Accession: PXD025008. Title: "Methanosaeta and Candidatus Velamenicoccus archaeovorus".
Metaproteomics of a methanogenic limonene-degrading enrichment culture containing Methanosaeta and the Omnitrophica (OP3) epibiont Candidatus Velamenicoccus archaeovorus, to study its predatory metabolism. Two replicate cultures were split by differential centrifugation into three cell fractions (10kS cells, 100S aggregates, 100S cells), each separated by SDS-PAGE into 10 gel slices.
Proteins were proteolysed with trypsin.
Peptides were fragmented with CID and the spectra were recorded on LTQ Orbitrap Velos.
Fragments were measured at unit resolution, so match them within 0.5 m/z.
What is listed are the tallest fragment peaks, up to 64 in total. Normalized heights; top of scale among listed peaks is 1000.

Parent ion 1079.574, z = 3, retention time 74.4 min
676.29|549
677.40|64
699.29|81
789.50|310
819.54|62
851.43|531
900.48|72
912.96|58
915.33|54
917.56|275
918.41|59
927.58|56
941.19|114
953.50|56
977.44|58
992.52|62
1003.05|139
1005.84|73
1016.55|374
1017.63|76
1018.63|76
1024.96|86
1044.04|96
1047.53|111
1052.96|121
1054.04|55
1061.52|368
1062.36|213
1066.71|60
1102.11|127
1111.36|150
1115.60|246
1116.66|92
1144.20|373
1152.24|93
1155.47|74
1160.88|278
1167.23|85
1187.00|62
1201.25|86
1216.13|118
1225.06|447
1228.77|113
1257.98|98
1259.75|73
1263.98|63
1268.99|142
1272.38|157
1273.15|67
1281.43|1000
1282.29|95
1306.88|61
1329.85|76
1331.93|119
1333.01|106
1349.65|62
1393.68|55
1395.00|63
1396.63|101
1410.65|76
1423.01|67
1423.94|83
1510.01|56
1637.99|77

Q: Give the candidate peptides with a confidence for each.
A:
- IDQFGVREPLIQIQGADQIVVQLPGMTDR: confident

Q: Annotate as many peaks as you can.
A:
| m/z | ion |
|---|---|
| 676.29 | y6 |
| 677.40 | y6 isotope |
| 789.50 | y7 |
| 819.54 | b14++ |
| 900.48 | y8-NH3 |
| 917.56 | y8 |
| 918.41 | y8 isotope |
| 927.58 | b8-H2O |
| 941.19 | b17++ |
| 1016.55 | y9 |
| 1017.63 | y9 isotope |
| 1061.52 | b19++ |
| 1102.11 | b20-H2O++ |
| 1111.36 | b20++ |
| 1115.60 | y10 |
| 1116.66 | y10 isotope |
| 1160.88 | b21++ |
| 1225.06 | b22++ |
| 1228.77 | y11 |
| 1272.38 | b23-H2O++ |
| 1281.43 | b23++ |
| 1423.94 | b26++ |
| 1510.01 | b13 |
| 1637.99 | b14 |

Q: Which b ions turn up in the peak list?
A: b13, b14, b17, b19, b20, b21, b22, b23 and b26.